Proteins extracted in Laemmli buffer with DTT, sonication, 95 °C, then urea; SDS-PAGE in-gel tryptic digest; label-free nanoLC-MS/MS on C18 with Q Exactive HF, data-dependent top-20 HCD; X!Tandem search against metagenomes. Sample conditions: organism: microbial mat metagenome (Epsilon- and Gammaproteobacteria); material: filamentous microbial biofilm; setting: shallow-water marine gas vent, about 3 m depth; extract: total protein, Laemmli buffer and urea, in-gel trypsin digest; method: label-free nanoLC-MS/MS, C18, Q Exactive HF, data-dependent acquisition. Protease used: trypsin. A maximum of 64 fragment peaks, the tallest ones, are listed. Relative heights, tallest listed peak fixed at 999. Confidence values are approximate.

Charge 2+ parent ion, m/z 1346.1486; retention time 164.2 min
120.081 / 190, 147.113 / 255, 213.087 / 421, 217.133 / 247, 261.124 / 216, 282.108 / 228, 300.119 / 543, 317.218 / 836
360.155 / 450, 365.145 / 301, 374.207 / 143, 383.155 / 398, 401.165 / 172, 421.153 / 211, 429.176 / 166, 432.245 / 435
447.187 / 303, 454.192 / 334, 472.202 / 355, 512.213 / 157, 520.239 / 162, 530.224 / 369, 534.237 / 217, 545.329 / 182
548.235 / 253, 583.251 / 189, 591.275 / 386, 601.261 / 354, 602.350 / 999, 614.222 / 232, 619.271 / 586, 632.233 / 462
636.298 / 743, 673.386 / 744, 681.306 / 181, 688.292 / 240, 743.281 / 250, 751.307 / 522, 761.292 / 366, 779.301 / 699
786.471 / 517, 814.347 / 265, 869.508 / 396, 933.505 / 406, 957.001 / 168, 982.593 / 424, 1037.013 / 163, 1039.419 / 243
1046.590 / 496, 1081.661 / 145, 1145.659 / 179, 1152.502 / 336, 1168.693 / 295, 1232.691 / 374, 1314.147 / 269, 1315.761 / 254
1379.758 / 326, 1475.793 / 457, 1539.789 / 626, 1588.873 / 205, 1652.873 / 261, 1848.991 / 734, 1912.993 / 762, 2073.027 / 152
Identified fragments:
m/z 147.113: y(1)
m/z 317.218: y(3)
m/z 432.245: y(4)
m/z 545.329: y(5)
m/z 602.350: y(6)
m/z 673.386: y(7)
m/z 786.471: y(8)
m/z 933.505: y(9)
m/z 1046.590: y(10)
m/z 1145.659: y(11)
m/z 1232.691: y(12)
m/z 1379.758: y(13)
m/z 1539.789: y(14)
m/z 1652.873: y(15)
m/z 1912.993: y(17)
m/z 957.001: y(17) 2+
m/z 2073.027: y(18)
m/z 1037.013: y(18) 2+
m/z 360.155: b(3)
m/z 447.187: b(4)
m/z 548.235: b(5)
m/z 619.271: b(6)
m/z 779.301: b(7)
m/z 1039.419: b(9)
m/z 1152.502: b(10)
m/z 869.508: y(9)-CH4SO
m/z 982.593: y(10)-CH4SO
m/z 1081.661: y(11)-CH4SO
m/z 1168.693: y(12)-CH4SO
m/z 1315.761: y(13)-CH4SO
m/z 1475.793: y(14)-CH4SO
m/z 1588.873: y(15)-CH4SO
m/z 1848.991: y(17)-CH4SO
m/z 429.176: b(4)-H2O
m/z 530.224: b(5)-H2O
m/z 601.261: b(6)-H2O
m/z 761.292: b(7)-H2O
m/z 217.133: a(2)
m/z 520.239: a(5)
m/z 591.275: a(6)
m/z 751.307: a(7)
m/z 1314.147: precursor-CH4SO 2+
m/z 213.087: internal-PD
m/z 261.124: internal-PY
m/z 282.108: internal-PDS-H2O
m/z 300.119: internal-PDS
m/z 374.207: internal-PYL
m/z 401.165: internal-PDST
m/z 421.153: internal-C[+57.0215]PY
m/z 472.202: internal-PDSTA
m/z 534.237: internal-C[+57.0215]PYL
m/z 632.233: internal-PDSTAC[+57.0215]
m/z 681.306: internal-PYLC[+57.0215]F
m/z 120.081: imm. F
Best match: FPDSTAC[+57.0215]PYLC[+57.0215]FSVLM[+15.9949]LAGLDGIK - 0.99
PTMs: carbamidomethylation on C7, carbamidomethylation on C11 and oxidation on M16
Formula: C121H187N27O36S3
Monoisotopic mass: 2690.2794 Da
Share of listed intensity explained: 86%
Backbone bonds with an ion: 19 of 23
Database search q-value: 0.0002
Measured neutral mass: 2690.283 Da
Order taken from the database: F1-D3, P8-Y9, G22-I23